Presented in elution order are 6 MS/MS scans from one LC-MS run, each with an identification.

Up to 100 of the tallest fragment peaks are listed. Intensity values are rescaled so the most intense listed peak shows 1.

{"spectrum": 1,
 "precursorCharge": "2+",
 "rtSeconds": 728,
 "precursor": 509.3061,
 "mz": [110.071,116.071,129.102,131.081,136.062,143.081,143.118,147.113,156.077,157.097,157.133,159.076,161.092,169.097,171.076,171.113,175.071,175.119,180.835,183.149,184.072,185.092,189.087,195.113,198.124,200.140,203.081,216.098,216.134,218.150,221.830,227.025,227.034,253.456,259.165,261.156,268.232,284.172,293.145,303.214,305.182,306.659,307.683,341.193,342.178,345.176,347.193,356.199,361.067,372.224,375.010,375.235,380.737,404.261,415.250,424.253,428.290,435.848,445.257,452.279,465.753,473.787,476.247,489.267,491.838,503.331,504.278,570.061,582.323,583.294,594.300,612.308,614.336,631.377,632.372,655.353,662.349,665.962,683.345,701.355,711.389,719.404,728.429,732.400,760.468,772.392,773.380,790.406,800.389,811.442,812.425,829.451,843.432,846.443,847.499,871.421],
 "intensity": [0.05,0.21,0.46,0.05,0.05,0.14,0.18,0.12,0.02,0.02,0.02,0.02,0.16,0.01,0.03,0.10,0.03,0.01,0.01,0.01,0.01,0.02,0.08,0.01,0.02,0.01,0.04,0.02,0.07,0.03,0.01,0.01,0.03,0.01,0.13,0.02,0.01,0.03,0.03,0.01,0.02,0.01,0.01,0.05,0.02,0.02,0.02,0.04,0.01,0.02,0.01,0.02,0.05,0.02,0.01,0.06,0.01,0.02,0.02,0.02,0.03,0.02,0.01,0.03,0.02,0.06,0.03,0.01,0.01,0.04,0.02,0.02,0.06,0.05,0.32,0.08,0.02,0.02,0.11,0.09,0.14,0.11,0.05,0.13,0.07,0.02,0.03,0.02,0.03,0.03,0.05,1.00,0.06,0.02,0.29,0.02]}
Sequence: AVSKEVTRK
Confidence: 99%
Elemental formula: C43H80N14O14
Mass error: -0.2 ppm
From protein: Translocon-associated protein subunit gamma (SSR3, Q9UNL2)
Fragment matches: y1-H2O at 129.10, y5 at 632.37, y7 at 847.50, a2 at 143.12, y1 at 147.11, b2 at 171.11, y6 at 760.47, y4 at 503.33, y7^2+ at 424.25, y6^2+ at 380.74, y3 at 404.26, y8^2+ at 473.79, y6-NH3^2+ at 372.22, SKE internal at 345.18, y7-H2O^2+ at 415.25, y2 at 303.21

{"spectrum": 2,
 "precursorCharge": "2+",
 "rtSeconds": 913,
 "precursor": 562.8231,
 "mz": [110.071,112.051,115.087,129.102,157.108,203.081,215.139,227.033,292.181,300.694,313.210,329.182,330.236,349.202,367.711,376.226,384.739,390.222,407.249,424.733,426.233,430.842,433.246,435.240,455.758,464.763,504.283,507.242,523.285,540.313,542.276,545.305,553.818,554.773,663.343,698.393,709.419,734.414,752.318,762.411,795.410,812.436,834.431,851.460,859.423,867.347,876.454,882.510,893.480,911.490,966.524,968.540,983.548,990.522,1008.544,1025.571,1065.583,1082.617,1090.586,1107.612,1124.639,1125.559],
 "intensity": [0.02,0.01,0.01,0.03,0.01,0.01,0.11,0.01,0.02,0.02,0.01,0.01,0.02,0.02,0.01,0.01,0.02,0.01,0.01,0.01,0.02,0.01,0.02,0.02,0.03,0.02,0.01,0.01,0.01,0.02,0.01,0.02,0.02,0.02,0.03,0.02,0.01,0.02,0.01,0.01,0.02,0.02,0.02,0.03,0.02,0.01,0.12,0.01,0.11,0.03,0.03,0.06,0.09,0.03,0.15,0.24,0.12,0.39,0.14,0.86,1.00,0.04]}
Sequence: RRNRNVNPV
Confidence: 90%
Elemental formula: C45H81N21O13
Mass error: -0.6 ppm
From protein: Cathepsin G (CTSG, P08311)
Fragment matches: precursor at 1124.64, b7-NH3 at 893.48, y2 at 215.14, y8 at 968.54, b7^2+ at 455.76, y7 at 812.44, precursor-H2O^2+ at 553.82, b4^2+ at 292.18, y7-NH3 at 795.41, y6 at 698.39, b5^2+ at 349.20, b6-NH3^2+ at 390.22, b8^2+ at 504.28, y3 at 329.18, b2 at 313.21

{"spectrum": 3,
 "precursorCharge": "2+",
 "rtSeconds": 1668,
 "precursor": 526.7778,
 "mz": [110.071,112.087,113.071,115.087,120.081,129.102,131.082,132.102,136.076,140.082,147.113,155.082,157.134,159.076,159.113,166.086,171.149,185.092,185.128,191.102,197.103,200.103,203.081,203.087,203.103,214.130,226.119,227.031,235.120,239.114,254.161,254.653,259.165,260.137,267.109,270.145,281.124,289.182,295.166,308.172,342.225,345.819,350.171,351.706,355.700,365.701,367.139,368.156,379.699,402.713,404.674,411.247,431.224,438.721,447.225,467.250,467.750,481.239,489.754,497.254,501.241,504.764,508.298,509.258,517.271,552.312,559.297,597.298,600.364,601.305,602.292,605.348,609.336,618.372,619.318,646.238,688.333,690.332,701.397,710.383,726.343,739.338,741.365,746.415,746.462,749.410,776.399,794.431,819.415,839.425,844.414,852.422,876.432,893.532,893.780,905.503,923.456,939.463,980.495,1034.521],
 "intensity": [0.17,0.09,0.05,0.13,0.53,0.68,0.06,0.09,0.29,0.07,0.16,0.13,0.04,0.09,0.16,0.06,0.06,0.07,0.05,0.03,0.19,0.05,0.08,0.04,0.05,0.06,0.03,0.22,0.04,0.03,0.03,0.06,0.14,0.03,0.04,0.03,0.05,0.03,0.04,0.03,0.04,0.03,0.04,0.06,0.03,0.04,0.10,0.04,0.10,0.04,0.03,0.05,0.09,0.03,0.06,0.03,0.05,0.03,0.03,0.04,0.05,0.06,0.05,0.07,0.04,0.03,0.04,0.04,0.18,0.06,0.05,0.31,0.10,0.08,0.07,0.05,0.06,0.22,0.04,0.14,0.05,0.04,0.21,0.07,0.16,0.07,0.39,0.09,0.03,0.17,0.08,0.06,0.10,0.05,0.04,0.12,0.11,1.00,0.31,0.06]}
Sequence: GRETGTRYL
Confidence: 99%
Elemental formula: C44H73N15O15
Mass error: -0.0 ppm
From protein: Chromosome transmission fidelity protein 8 homolog (CHTF8, P0CG13)
Fragment matches: Y immonium at 136.08, b7-NH3 at 741.37, b2-NH3 at 197.10, y7 at 839.43, y6 at 710.38, y5 at 609.34, b7^2+ at 379.70, y1 at 132.10, R-NH3 immonium at 112.09, b2 at 214.13, b5 at 501.24, b6 at 602.29, y2 at 295.17, y8-NH3^2+ at 489.75, y6^2+ at 355.70, y4 at 552.31

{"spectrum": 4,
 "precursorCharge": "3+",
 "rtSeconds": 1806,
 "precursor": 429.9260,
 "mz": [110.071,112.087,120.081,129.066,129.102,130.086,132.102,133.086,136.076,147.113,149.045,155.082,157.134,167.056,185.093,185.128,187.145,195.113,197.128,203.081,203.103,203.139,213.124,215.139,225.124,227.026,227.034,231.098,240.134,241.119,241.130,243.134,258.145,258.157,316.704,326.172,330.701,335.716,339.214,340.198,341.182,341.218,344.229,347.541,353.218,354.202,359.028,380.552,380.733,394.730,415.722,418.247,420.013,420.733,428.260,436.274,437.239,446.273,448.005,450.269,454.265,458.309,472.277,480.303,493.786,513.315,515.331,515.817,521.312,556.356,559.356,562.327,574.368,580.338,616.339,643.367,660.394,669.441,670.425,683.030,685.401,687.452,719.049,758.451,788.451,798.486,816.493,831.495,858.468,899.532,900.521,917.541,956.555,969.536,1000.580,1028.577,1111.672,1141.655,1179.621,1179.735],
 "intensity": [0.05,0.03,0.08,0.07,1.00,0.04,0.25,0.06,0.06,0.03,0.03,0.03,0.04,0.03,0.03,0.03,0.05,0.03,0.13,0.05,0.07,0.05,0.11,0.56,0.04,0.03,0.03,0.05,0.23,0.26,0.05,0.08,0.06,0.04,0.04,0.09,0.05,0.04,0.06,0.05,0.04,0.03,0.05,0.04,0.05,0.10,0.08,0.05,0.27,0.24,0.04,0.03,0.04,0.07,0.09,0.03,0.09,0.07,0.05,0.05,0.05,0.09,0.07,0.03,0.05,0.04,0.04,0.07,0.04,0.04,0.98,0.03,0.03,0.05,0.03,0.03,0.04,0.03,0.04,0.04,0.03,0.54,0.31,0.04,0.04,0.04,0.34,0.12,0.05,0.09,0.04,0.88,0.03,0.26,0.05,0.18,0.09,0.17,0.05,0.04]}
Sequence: KEITEKTRVAL
Confidence: 99%
Elemental formula: C56H102N16O18
Mass error: +0.3 ppm
From protein: SNW domain-containing protein 1 (SNW1, Q13573)
Fragment matches: y5 at 559.36, y8 at 917.54, IT internal at 215.14, y6 at 687.45, y7 at 816.49, b2-NH3 at 241.12, b8-NH3 at 969.54, y1 at 132.10, b2-H2O at 240.13, y10-H2O at 1141.66, IT-H2O internal at 197.13, b3-NH3 at 354.20, y4 at 458.31, y8-H2O at 899.53, TRVA internal at 428.26, EI internal at 243.13, TE-CO internal at 203.10, b4 at 472.28, y9^2+ at 515.82, b2 at 258.15, b8^2+ at 493.79, b4-H2O at 454.27, IT-CO internal at 187.15, y8-H2O^2+ at 450.27, TE internal at 231.10, y2 at 203.14, b3-H2O at 353.22, y10^2+ at 580.34, y6^2+ at 344.23, EI-H2O internal at 225.12, y8-NH3 at 900.52, y6-NH3^2+ at 335.72, TR internal at 258.16, y7-H2O at 798.49, y6-NH3 at 670.43, y6-H2O at 669.44, R-NH3 immonium at 112.09, y2-H2O at 185.13

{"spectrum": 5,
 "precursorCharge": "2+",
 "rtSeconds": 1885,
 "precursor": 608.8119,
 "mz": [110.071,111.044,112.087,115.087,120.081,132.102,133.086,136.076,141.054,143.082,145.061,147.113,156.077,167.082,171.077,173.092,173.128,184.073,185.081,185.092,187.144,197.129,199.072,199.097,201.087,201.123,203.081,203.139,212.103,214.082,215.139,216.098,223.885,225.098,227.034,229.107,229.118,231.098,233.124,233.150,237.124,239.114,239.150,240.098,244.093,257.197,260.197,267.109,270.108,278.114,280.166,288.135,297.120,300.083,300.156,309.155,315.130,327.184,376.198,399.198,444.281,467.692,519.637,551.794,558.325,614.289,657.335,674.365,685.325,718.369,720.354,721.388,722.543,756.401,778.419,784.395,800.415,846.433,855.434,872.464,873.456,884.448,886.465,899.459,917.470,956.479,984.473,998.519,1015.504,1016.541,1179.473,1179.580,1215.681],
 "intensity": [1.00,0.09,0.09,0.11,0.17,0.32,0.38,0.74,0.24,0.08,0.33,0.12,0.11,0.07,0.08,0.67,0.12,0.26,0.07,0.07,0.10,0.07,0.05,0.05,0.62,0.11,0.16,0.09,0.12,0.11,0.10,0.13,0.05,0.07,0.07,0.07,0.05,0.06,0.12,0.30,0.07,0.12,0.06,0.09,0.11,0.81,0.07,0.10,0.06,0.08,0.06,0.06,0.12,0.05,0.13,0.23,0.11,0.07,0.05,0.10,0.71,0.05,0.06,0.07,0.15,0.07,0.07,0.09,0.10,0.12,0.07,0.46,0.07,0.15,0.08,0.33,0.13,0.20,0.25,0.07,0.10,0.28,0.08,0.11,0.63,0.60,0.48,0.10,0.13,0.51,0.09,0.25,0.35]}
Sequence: AEVAQREAETL
Confidence: 99%
Elemental formula: C50H85N15O20
Mass error: -0.2 ppm
From protein: Homeobox protein cut-like 1 (CUX1, P39880)
Fragment matches: a2 at 173.09, y8 at 917.47, b2 at 201.09, a9 at 956.48, y9 at 1016.54, b9 at 984.47, b7 at 784.40, y1 at 132.10, y2 at 233.15, b8 at 855.43, y7 at 846.43, a7 at 756.40, b3 at 300.16, y6 at 718.37, y8-H2O at 899.46, y9-H2O at 998.52, y2-H2O at 215.14, R-NH3 immonium at 112.09

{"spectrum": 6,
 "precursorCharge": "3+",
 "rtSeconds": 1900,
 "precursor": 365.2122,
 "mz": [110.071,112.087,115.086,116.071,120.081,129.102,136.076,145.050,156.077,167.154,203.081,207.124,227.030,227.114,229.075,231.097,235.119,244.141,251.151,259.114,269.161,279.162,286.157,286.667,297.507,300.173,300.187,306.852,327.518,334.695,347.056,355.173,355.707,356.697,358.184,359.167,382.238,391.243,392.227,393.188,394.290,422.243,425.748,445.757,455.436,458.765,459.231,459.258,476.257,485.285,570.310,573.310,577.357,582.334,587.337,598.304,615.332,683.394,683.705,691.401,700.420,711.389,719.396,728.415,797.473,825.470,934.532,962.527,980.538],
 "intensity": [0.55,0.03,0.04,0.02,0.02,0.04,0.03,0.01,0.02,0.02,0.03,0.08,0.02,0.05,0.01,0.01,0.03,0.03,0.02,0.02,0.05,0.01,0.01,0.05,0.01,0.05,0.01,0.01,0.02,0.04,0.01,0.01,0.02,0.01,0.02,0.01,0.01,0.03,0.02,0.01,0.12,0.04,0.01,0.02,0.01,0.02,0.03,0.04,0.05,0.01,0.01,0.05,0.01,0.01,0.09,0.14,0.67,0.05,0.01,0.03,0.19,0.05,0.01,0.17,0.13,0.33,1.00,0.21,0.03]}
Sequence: SRNTRIPHL
Confidence: 99%
Elemental formula: C46H80N18O13
Mass error: -0.4 ppm
From protein: Stromal interaction molecule 1 (STIM1, Q13586)
Fragment matches: a8 at 934.53, b5 at 615.33, H immonium at 110.07, b7 at 825.47, b8 at 962.53, a6 at 700.42, b6 at 728.42, b5-NH3 at 598.30, a7 at 797.47, a5 at 587.34, PH-CO internal at 207.12, b2-NH3 at 227.11, b6-NH3 at 711.39, y2 at 269.16, b4 at 459.23, b2 at 244.14, R-NH3 immonium at 112.09, PH internal at 235.12, b3 at 358.18, b6-H2O^2+ at 355.71, y2-H2O at 251.15, y7^2+ at 425.75, NTRI internal at 485.29

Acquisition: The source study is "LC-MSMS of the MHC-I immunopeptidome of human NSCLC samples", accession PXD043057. organism=Homo sapiens. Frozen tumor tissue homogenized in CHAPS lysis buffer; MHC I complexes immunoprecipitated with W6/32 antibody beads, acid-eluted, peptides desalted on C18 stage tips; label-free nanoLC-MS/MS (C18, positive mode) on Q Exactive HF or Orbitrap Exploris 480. Conditions of this sample: material: lung tumor tissue; clinical group: non-small cell lung carcinoma; extract: MHC class I immunoprecipitation (W6/32), eluted peptides. No protease was added before measurement.